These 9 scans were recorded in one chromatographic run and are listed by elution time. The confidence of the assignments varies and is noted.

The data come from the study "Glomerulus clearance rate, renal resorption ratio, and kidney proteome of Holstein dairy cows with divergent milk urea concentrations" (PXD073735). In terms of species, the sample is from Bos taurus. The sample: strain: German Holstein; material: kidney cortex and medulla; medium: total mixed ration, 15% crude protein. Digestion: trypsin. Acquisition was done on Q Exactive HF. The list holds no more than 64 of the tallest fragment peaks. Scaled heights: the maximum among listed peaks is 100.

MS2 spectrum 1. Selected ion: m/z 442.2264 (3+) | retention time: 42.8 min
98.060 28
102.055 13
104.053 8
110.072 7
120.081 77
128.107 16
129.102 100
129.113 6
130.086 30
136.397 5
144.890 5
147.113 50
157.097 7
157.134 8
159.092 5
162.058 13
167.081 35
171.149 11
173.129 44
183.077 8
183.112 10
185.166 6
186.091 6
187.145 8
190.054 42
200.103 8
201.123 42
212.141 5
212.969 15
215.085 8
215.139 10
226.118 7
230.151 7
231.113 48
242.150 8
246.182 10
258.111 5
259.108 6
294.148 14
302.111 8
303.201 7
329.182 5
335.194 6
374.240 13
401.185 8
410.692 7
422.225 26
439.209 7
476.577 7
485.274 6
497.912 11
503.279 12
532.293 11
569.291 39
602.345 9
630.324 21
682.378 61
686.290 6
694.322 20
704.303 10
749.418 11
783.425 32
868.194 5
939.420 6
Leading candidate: EMADKFVEAGVK via the M+1 peak
Estimated probability: 99%
Precursor neutral mass: 1323.657 Da (M+1 peak)
Fragment ions: 147.113 (y1), 246.182 (y2), 303.201 (y3), 374.240 (y4), 503.279 (y5), 602.345 (y6), 749.418 (y7), 532.293 (y10++), 129.102 (y1-H2O), 130.086 (y1-NH3), 485.274 (y5-H2O), 704.303 (b6-H2O), 102.055 (a1), 104.053 (immonium M), 120.081 (immonium F)

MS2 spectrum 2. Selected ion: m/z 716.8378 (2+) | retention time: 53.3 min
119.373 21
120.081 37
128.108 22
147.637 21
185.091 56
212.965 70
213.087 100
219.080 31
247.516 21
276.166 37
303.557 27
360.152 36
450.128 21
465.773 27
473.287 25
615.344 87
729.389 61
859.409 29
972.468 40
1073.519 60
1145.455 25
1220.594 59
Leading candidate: PDFTNENPLETR
Estimated probability: 99%
Precursor neutral mass: 1431.661 Da
Fragment ions: 276.166 (y2), 615.344 (y5), 729.389 (y6), 972.468 (y8), 1073.519 (y9), 1220.594 (y10), 213.087 (b2), 360.152 (b3), 185.091 (a2), 120.081 (immonium F)

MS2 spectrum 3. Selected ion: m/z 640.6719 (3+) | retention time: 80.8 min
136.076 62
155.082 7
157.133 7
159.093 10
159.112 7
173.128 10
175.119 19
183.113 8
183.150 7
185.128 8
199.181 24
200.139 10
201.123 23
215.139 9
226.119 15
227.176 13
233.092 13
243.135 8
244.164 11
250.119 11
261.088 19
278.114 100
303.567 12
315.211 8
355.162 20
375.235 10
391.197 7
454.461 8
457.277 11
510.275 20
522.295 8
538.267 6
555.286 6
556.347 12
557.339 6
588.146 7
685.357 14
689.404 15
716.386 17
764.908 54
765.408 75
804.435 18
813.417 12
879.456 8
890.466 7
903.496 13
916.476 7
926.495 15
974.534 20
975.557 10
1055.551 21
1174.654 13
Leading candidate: YNLPGAESLAVDWVTRK via the M+1 peak
Estimated probability: 99%
Precursor neutral mass: 1918.994 Da (M+1 peak)
Fragment ions: 689.404 (y5), 804.435 (y6), 903.496 (y7), 974.534 (y8), 1174.654 (y10), 716.386 (y13++), 764.908 (y14++), 510.275 (y14+++), 278.114 (b2), 391.197 (b3), 261.088 (b2-NH3), 250.119 (a2), 155.082 (internal PG), 157.133 (internal LA-CO), 173.128 (internal SL-CO), 183.113 (internal SL-H2O), 185.128 (internal LA), 201.123 (internal SL), 226.119 (internal PGA), 355.162 (internal PGAE), 136.076 (immonium Y), 159.093 (immonium W), 765.408 (y14++ isotope)

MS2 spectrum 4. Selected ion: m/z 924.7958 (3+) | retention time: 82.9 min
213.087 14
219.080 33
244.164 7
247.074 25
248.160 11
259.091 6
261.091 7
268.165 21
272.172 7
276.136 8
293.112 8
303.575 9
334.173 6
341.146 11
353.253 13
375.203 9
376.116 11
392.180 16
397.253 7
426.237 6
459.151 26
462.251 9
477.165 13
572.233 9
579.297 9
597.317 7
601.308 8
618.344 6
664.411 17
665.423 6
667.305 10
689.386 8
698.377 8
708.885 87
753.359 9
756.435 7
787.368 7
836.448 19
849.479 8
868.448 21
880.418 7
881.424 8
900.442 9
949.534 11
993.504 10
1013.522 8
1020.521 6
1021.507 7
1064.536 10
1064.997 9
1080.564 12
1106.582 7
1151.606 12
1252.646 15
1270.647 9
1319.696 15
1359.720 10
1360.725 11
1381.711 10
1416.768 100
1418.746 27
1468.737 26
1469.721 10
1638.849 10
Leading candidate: DMETIGFAVYEVPPELMGQPAVHLK via the M+1 peak
Estimated probability: 90%
Precursor neutral mass: 2771.366 Da (M+1 peak)
Fragment ions: 397.253 (y3), 664.411 (y6), 849.479 (y8), 1319.696 (y12), 1416.768 (y13), 708.885 (y13++), 247.074 (b2), 376.116 (b3), 477.165 (b4), 459.151 (b4-H2O), 572.233 (b5-H2O), 219.080 (a2), 268.165 (internal PAV), 276.136 (internal GFA), 334.173 (internal AVY), 375.203 (internal GFAV), 392.180 (internal VYE)

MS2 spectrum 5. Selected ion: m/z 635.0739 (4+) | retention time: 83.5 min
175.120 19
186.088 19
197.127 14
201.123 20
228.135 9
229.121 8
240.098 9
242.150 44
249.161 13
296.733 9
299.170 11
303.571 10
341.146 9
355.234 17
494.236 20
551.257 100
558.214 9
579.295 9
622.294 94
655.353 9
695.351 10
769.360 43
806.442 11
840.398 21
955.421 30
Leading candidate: GAILGTEASIILGQEQDAFAGGFDR via the M+1 peak
Estimated probability: 90%
Precursor neutral mass: 2536.266 Da (M+1 peak)
Fragment ions: 175.120 (y1), 494.236 (y4), 551.257 (y5), 622.294 (y6), 769.360 (y7), 840.398 (y8), 955.421 (y9), 242.150 (b3), 355.234 (b4), 186.088 (internal GQ), 201.123 (internal SI), 299.170 (internal LGQ)

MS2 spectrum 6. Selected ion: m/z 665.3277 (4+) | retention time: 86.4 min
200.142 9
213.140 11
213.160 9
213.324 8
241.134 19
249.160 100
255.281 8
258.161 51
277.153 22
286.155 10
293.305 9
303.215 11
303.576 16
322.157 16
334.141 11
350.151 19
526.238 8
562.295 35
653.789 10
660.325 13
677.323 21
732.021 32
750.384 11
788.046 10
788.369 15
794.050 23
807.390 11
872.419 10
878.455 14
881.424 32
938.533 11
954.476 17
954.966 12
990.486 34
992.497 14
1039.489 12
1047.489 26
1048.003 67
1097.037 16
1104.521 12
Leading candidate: LYWVDAFFDKIEHSNLDGSDRK via the M+3 peak
Estimated probability: 90%
Precursor neutral mass: 2657.282 Da (M+3 peak)
Fragment ions: 303.215 (y2), 807.390 (y14++), 954.476 (y16++), 1097.037 (y19++), 277.153 (b2), 562.295 (b4), 677.323 (b5), 660.325 (b16+++), 1047.489 (b17++), 872.419 (y15-NH3++), 249.160 (a2), 334.141 (internal DAF)

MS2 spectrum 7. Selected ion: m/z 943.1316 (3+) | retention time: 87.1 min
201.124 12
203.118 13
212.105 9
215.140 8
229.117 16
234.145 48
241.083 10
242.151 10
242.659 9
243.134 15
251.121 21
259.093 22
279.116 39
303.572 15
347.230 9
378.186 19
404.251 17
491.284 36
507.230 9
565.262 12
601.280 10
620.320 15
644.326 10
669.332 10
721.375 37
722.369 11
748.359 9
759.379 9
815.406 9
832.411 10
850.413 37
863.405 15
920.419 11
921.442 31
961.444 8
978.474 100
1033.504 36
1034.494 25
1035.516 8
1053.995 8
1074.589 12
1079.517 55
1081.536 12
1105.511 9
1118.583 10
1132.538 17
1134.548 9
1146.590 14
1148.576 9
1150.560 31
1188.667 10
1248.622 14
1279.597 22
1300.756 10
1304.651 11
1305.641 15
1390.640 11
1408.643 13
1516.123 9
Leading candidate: FMVEQLDGILTGLEEATGAETESGISK via the M+2 peak
Estimated probability: 99%
Precursor neutral mass: 2826.373 Da (M+2 peak)
Fragment ions: 234.145 (y2), 347.230 (y3), 404.251 (y4), 491.284 (y5), 620.320 (y6), 721.375 (y7), 850.413 (y8), 921.442 (y9), 978.474 (y10), 1079.517 (y11), 1150.560 (y12), 1279.597 (y13), 1408.643 (y14), 279.116 (b2), 378.186 (b3), 507.230 (b4), 748.359 (b6), 863.405 (b7), 920.419 (b8), 1033.504 (b9), 1146.590 (b10), 1304.651 (b12), 832.411 (y8-H2O), 961.444 (y10-NH3), 1132.538 (y12-H2O), 1390.640 (y14-H2O), 251.121 (a2), 201.124 (internal IS), 215.140 (internal LT), 229.117 (internal VE), 241.083 (internal EE-H2O), 242.151 (internal QL), 243.134 (internal LE), 259.093 (internal EE)

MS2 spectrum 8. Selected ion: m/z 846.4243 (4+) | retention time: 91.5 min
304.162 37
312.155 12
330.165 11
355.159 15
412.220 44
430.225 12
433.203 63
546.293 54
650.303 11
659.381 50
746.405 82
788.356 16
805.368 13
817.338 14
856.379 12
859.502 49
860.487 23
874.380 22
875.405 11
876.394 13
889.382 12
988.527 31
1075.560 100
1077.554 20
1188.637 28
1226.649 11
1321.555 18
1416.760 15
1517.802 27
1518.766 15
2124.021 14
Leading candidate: VQTTPDYSPQEAFTNAITDLISELSLLEER via the M+2 peak
Estimated probability: 65%
Other contenders: VQTTPDYSPQEAFTN(+0.98)AITDLISELSLLEER via the M+1 peak (confidence 15%); VQTTPDYSPQ(+0.98)EAFTNAITDLISELSLLEER via the M+1 peak (confidence 5%)
Precursor neutral mass: 3381.668 Da (M+2 peak)
Fragment ions, assuming the first: 304.162 (y2), 433.203 (y3), 546.293 (y4), 659.381 (y5), 746.405 (y6), 859.502 (y7), 988.527 (y8), 1075.560 (y9), 1188.637 (y10), 1416.760 (y12), 1517.802 (y13), 430.225 (b4), 805.368 (b7), 312.155 (b3-NH3), 412.220 (b4-H2O), 788.356 (b7-NH3), 874.380 (b8-H2O), 330.165 (internal ITD), 355.159 (internal PQE)

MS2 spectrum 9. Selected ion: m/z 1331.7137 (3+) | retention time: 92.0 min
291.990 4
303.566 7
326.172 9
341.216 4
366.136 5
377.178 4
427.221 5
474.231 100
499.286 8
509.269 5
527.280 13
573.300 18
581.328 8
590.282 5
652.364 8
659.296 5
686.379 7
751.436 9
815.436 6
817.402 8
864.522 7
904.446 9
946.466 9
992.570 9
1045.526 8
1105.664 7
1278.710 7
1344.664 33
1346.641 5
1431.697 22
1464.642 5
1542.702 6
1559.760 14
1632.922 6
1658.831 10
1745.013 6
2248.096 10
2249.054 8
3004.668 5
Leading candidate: ADGLGIPQLLEAVLQLLPLDTYVQSPAMVMELVPSDR via the M+1 peak
Estimated probability: 80%
Other contenders: ADGLGIPQ(+0.98)LLEAVLQLLPLDTYVQSPAMVMELVPSDR (confidence 10%)
Precursor neutral mass: 3992.119 Da (M+1 peak)
Fragment ions, assuming the first: 377.178 (y3), 474.231 (y4), 573.300 (y5), 686.379 (y6), 815.436 (y7), 946.466 (y8), 1045.526 (y9), 1344.664 (y12), 1431.697 (y13), 1559.760 (y14), 1658.831 (y15), 2248.096 (y20), 527.280 (b6), 1745.013 (b17), 1542.702 (y14-NH3), 509.269 (b6-H2O), 499.286 (a6), 326.172 (internal PLD), 341.216 (internal VLQ), 427.221 (internal PLDT), 581.328 (internal PQLLE), 590.282 (internal PLDTY), 652.364 (internal PQLLEA)